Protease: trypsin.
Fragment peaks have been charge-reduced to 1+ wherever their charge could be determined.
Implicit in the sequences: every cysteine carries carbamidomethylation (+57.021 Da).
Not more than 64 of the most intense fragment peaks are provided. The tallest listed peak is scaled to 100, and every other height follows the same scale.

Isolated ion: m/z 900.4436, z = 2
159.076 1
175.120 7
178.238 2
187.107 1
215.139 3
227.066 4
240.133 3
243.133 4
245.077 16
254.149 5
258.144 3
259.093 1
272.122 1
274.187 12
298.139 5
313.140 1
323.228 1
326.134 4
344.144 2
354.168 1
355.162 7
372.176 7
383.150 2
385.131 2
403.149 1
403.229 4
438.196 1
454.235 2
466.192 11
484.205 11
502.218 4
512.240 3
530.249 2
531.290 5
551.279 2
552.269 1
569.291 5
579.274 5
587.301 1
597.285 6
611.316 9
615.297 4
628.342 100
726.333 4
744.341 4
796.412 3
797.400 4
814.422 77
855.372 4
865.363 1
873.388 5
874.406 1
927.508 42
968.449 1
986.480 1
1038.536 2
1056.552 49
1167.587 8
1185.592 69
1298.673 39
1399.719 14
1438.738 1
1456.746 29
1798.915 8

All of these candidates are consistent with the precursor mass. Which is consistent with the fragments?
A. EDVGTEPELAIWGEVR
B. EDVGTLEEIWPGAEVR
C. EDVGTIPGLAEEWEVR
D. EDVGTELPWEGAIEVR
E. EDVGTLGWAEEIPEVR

EDVGTLEEIWPGAEVR, labeled B.

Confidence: 99%
Fragment assignments: 175.120 is y1+, 274.187 is y2+, 403.229 is y3+, 531.290 is y5+, 628.342 is y6+, 814.422 is y7+, 927.508 is y8+, 1056.552 is y9+, 1185.592 is y10+, 1298.673 is y11+, 1399.719 is y12+, 1456.746 is y13+, 245.077 is b2+, 344.144 is b3+, 502.218 is b5+, 615.297 is b6+, 744.341 is b7+, 873.388 is b8+, 986.480 is b9+, 611.316 is y6-NH3+, 796.412 is y7-H2O+, 797.400 is y7-NH3+, 1038.536 is y9-H2O+, 1167.587 is y10-H2O+, 1438.738 is y13-H2O+, 227.066 is b2-H2O+, 326.134 is b3-H2O+, 484.205 is b5-H2O+, 597.285 is b6-H2O+, 726.333 is b7-H2O+, 855.372 is b8-H2O+, 968.449 is b9-H2O+, 587.301 is a6+, 159.076 is int(GT), 215.139 is int(TL), 240.133 is int(VGT-H2O), 243.133 is int(LE), 258.144 is int(VGT), 259.093 is int(EE), 354.168 is int(LEE-H2O), 355.162 is int(PGAE), 372.176 is int(LEE)